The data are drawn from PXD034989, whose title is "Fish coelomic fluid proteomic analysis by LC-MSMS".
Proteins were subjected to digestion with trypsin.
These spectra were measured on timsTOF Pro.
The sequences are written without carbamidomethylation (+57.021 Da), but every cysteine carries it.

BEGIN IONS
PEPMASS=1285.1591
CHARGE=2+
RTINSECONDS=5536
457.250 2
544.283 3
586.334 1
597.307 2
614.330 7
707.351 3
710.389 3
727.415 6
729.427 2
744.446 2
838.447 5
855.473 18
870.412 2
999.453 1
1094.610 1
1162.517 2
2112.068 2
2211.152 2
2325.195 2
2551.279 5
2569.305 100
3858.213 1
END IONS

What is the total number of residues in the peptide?
Number of residues: 23.

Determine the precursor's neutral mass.
It comes to 2568.304 Da, via (m/z − 1.00728) × 2.

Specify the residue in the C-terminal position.
Arginine (R).

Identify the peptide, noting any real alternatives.
MLNVGVLQPAAVTIYEYYSPNAR (prob. 0.99)

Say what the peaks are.
457.250 → y4+
544.283 → y5+
597.307 → b6-NH3+
614.330 → b6+
707.351 → y6+
710.389 → b7-NH3+
727.415 → b7+
838.447 → b8-NH3+
855.473 → b8+
870.412 → y7+
999.453 → y8+
1094.610 → b11+
1162.517 → y9+
2112.068 → y19+
2211.152 → y20+
2325.195 → y21+
2569.305 → prec+